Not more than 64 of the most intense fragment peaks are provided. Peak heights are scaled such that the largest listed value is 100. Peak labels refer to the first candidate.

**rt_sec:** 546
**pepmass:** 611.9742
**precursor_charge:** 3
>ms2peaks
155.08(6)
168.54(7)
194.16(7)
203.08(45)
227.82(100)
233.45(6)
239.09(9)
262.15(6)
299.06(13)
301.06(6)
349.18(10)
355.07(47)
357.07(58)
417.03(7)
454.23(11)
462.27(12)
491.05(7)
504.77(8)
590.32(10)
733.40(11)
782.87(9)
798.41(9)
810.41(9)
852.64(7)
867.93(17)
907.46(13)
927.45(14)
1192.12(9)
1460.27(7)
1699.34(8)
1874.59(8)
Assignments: y2 = 262.15, y3 = 349.18, y4 = 462.27, y5 = 590.32, y7 = 810.41, y8 = 907.46, y8²⁺ = 454.23, y14²⁺ = 782.87, y16²⁺ = 867.93, b8 = 798.41, b9 = 927.45
Peptide call: VGLGREGEEPGYQISSR - very strong, 99%
Mods: none
Mass error: -0.5 ppm
Share of listed intensity explained: 24%
Precursor neutral mass: 1832.901 Da
Residues whose order the peaks leave open: G2-L3, G4-E8, G11-Y12, S16-R17

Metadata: Recorded for this sample: material: bacterial colonies isolated from retail chicken meat; medium: selective agar, microaerobic, 37 °C; extract: whole-cell lysate, in-gel trypsin digest. The protease used was trypsin. What were the spectra measured on? Orbitrap Exploris 240.